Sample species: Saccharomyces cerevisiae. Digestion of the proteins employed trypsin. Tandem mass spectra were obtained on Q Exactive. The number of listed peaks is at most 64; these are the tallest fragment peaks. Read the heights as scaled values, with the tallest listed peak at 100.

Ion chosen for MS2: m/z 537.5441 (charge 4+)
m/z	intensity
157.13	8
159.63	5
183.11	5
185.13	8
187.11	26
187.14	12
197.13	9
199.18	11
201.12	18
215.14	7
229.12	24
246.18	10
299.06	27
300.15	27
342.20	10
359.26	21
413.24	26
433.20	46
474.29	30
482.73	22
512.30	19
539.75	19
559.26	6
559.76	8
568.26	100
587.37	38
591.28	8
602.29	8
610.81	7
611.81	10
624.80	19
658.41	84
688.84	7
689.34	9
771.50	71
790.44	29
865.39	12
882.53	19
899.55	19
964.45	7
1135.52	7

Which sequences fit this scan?
HNNRDVEVNGLQIALDLVK (confidence 0.99)

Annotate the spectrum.
568.26 (b(10) 2+), 658.41 (y(6)), 771.50 (y(7)), 433.20 (b(7) 2+), 587.37 (y(5)), 474.29 (y(4)), 300.15 (int ALD), 413.24 (int IALD), 229.12 (int VE), 482.73 (b(8) 2+), 359.26 (y(3)), 882.53 (y(8)-NH3), 539.75 (b(9) 2+), 899.55 (y(8)), 624.80 (b(11) 2+), 201.12 (int VE-CO), 865.39 (b(7)), 246.18 (y(2)), 342.20 (int LDL), 689.34 (b(12) 2+ isotope), 559.76 (b(10)-NH3 2+), 185.13 (int IA), 157.13 (int IA-CO), 1135.52 (b(10)), 688.84 (b(12) 2+), 964.45 (b(8)), 559.26 (b(10)-H2O 2+)